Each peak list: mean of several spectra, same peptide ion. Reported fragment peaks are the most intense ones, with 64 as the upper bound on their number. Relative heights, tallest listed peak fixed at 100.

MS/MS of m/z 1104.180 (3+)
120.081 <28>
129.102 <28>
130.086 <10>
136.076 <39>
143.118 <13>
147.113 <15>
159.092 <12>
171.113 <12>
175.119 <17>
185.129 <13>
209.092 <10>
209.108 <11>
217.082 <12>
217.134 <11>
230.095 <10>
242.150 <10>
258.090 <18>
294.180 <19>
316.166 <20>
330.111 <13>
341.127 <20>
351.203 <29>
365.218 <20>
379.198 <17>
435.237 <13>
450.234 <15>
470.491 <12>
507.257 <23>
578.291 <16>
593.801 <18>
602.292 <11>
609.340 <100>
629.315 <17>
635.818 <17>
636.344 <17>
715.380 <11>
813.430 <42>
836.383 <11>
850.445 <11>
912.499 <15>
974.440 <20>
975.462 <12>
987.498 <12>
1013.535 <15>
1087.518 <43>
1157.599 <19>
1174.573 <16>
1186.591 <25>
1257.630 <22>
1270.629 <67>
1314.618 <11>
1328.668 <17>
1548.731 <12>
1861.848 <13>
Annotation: 147.113 -> y1 +K, 294.180 -> y2 +F, 365.218 -> y3 +A, 609.340 -> y5 +PF, 813.430 -> y7 +GF, 912.499 -> y8 +V, 1270.629 -> y11 +PC[Carbamidomethyl]T, 635.818 -> y11 2+, 1548.731 -> y13 +DY, 974.440 -> b9, 1087.518 -> b10 +I, 1186.591 -> b11 +V, 593.801 -> b11 2+, 1257.630 -> b12 +A, 629.315 -> b12 2+, 1328.668 -> b13 +A, 129.102 -> y1-H2O, 130.086 -> y1-NH3, 578.291 -> y10-H2O 2+, 143.118 -> internal-VA-CO, 171.113 -> internal-VA, 217.082 -> internal-DT, 230.095 -> internal-PC[Carbamidomethyl]-CO, 242.150 -> internal-VAA, 258.090 -> internal-PC[Carbamidomethyl], 316.166 -> internal-PFA, 602.292 -> internal-PGGYNL, 120.081 -> immonium F, 136.076 -> immonium Y
What it could be: {"C[Pyro-carbamidomethyl]TKPGGYNLIVAAM[Oxidation]DTADYPC[Carbamidomethyl]TVGFPFAFK": "90%"}
Explained intensity: 66% | Backbone bonds with an ion: 13 of 29

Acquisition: The biological source of the sample is Escherichia coli. The method of fragmentation was HCD.